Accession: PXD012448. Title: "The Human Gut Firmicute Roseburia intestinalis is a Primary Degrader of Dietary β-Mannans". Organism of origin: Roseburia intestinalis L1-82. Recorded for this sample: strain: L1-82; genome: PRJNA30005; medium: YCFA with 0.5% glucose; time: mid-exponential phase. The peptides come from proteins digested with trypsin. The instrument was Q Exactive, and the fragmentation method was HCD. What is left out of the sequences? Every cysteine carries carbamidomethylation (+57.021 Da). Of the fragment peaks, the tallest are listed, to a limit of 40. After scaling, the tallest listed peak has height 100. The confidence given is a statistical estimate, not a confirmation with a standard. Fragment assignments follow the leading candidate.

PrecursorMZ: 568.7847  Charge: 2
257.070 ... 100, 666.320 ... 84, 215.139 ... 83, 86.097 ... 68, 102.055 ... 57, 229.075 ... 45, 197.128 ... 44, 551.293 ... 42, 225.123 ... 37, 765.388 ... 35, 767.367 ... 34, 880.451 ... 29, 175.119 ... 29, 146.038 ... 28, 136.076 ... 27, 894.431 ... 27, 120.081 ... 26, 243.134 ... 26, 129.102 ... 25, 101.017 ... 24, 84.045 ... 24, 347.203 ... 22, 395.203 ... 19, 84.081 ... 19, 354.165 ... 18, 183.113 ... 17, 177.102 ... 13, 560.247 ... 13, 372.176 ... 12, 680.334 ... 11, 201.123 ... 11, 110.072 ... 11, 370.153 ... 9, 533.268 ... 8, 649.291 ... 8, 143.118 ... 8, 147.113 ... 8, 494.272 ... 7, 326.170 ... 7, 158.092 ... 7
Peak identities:
84.045	imm(E-18)
86.097	imm(L/I)
102.055	a1
136.076	imm(Y)
158.092	y1-17
175.119	y1
215.139	a2
225.123	b2-18
243.134	b2
354.165	b3-18
372.176	b3
395.203	y3
494.272	y4
551.293	y5
649.291	y6-17
666.320	y6
765.388	y7
894.431	y8
Proposed peptides:
  ELEVN(deam)GVGYR - 99%
PTMs: deamidation on N5
Mass error: +3.4 ppm
Backbone bonds with an ion: 7 of 9
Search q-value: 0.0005
From protein: Large ribosomal subunit protein uL6 (rplF, A0AAQ2UDQ9)
Location: 87-96
Order not fixed by the main ion series: E1-L2, G8-Y9